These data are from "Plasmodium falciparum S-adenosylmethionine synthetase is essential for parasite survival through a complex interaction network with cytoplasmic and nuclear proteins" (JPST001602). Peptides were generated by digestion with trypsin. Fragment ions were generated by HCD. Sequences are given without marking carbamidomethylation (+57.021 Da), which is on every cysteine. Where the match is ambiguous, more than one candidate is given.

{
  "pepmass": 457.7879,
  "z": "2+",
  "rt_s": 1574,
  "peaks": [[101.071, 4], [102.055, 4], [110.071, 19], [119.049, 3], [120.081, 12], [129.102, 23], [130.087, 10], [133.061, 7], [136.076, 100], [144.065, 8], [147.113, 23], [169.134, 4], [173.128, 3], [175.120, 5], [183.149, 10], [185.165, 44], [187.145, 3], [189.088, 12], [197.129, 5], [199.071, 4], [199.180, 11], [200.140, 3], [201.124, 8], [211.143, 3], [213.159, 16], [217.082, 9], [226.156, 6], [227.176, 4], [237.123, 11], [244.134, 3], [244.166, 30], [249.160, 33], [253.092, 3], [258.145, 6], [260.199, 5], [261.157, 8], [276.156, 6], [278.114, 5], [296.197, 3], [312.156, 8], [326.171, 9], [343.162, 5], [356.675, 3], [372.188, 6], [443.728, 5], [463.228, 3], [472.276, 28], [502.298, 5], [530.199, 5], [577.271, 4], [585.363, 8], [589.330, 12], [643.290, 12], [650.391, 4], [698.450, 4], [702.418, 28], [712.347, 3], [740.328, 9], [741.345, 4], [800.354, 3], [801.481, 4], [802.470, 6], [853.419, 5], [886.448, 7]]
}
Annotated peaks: y1 +K 147.113 | y2 +N 261.157 | y4 +LQ 502.298 | y5 +S 589.330 | y6 +L 702.418 | y7 +V 801.481 | b2 +LV 213.159 | y1-18 129.102 | y1-17 130.087 | y3-17 372.188 | a2 185.165 | immonium Q 101.071
Match: LVLSLQNK (prob. 99%)
Mods: none
Precursor mass error: +1.7 ppm
Share of listed intensity explained: 27%
Bond coverage: 6 of 7
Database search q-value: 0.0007
Measured neutral mass: 913.561 Da
Residues the ladder does not order: L5-Q6